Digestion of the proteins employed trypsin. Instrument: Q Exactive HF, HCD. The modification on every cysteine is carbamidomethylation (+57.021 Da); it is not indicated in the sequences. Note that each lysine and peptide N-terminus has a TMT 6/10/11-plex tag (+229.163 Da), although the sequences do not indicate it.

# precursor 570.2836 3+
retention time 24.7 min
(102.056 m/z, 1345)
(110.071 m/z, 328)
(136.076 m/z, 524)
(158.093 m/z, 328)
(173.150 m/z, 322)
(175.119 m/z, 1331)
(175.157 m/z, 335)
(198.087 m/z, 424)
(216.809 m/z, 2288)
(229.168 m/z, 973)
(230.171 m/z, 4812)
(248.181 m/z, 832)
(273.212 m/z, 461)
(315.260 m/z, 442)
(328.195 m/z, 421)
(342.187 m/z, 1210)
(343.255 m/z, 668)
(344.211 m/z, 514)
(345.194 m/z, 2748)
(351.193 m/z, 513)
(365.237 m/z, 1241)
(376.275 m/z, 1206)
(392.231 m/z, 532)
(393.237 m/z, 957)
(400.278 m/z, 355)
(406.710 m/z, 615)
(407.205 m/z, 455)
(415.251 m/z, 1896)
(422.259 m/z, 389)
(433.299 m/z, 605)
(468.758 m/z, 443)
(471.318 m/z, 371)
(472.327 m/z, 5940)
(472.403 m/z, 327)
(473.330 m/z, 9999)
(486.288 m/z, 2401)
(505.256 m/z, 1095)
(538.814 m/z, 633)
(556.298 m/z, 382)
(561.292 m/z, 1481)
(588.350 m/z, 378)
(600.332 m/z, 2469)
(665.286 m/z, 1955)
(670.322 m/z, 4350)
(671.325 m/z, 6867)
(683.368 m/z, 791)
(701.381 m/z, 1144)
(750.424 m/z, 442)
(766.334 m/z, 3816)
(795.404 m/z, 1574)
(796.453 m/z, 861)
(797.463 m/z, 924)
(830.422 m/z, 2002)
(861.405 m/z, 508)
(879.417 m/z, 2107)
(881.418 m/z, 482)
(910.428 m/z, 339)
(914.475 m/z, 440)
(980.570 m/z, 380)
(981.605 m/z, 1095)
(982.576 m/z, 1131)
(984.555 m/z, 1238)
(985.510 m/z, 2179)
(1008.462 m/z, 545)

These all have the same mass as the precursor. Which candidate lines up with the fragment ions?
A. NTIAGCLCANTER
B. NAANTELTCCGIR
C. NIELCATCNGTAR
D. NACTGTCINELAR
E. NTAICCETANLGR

NAANTELTCCGIR, choice B. b and y ion matches: 2 for A, 12 for B, 2 for C, 3 for D and 2 for E.

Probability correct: 0.99
Fragment annotation: Imm-E = 102.056, y1-NH3 = 158.093, y1 = 175.119, intact tag = 230.171, y3-NH3 = 328.195, b1 = 344.211, b2 = 415.251, b3 = 486.288, y4 = 505.256, b4 = 600.332, y5 = 665.286, b5-H2O = 683.368, b5 = 701.381, y6 = 766.334, b6 = 830.422, y7-H2O = 861.405, y7 = 879.417, y8 = 1008.462